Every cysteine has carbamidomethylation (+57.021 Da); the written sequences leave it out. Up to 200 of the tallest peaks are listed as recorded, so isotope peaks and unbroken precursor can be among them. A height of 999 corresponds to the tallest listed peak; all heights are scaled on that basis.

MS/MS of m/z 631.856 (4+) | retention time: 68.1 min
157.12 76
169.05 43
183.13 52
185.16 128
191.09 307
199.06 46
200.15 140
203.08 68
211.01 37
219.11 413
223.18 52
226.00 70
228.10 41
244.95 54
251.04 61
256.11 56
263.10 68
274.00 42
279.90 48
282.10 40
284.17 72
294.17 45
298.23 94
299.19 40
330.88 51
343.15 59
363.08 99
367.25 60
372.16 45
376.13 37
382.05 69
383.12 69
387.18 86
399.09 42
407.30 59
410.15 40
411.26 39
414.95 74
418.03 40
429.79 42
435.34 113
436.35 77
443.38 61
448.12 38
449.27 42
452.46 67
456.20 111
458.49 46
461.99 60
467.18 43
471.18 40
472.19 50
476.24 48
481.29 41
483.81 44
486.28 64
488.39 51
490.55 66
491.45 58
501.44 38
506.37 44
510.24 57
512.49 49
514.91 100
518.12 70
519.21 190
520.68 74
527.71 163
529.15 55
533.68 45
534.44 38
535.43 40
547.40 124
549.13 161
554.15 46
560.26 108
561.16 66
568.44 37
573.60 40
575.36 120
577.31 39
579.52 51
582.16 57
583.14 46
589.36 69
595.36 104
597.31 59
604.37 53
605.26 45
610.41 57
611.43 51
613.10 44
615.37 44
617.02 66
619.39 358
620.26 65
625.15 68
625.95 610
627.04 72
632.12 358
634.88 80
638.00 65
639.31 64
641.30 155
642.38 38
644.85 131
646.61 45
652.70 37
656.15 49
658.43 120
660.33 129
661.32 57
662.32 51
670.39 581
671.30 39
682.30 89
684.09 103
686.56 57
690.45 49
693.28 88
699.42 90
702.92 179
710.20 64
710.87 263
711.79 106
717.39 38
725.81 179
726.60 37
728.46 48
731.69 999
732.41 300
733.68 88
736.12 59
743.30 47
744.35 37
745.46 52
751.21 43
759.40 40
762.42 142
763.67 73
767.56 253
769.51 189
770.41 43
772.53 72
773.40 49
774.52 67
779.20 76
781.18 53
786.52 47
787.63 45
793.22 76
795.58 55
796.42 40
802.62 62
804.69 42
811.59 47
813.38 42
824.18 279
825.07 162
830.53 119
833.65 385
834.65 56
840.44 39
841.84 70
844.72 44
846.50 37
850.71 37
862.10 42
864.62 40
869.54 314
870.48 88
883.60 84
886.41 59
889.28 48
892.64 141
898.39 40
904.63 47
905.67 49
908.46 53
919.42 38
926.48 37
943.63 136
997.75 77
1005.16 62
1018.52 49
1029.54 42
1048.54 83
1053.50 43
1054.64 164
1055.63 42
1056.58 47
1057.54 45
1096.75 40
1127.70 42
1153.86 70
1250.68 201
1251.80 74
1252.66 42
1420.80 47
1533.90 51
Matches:
* FALPSPQHILGLPVGQHIYLSAR[Label:13C(6)15N(4)]: 0.99
Modifications: a heavy SILAC label on R23
Elemental formula: C112[13C]6H184N28[15N]4O29
Theoretical neutral mass: 2523.3990 Da
Matched intensity: 38%
Cleavages seen: 18 of 22
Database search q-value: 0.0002
Source protein: NADH-cytochrome b5 reductase 3 (CYB5R3, P00387)
Protein's organism: Homo sapiens
Matched peaks: y20(3+) (731.69), y11(2+) (625.95), y18(3+) (670.39), b2 (219.11), y5 (619.39), y7 (869.54), a2 (191.09), y6 (732.41), y15(2+) (824.18), y13(2+) (710.87), y14(2+) (767.56), y11 (1250.68), y21(3+) (769.51), y9 (1054.64), y9(2+) (527.71), y16(2+) (892.64), y1 (185.16), y7(2+) (435.34), y4 (456.20), b6-H2O (595.36), y19(3+) (699.42), y12(2+) (682.30), y7+i (870.48), y16-H2O(2+) (883.60), y19(2+) (1048.54), y11+i (1251.80), y5+i (620.26), y3 (343.15), y2 (256.11), y14 (1533.90), y13 (1420.80), y9+i (1055.63)

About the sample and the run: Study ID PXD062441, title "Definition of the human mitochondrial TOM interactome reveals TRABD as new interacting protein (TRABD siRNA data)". The sample material stems from Homo sapiens. The study maps the human mitochondrial TOM complex interactome and identifies TRABD as a new interactor. In this dataset, HEK293 cells were treated with TRABD siRNA or non-targeting siRNA, SILAC labelled, and lysates were mixed to measure the effect of TRABD knockdown on the cellular proteome, in four biological replicates with a label switch. Peptides were produced with trypsin as the protease. The peptide ions were fragmented by HCD; the mass spectrometer was Orbitrap Ascend. Low-resolution MS/MS; allow 0.5 m/z on fragment masses.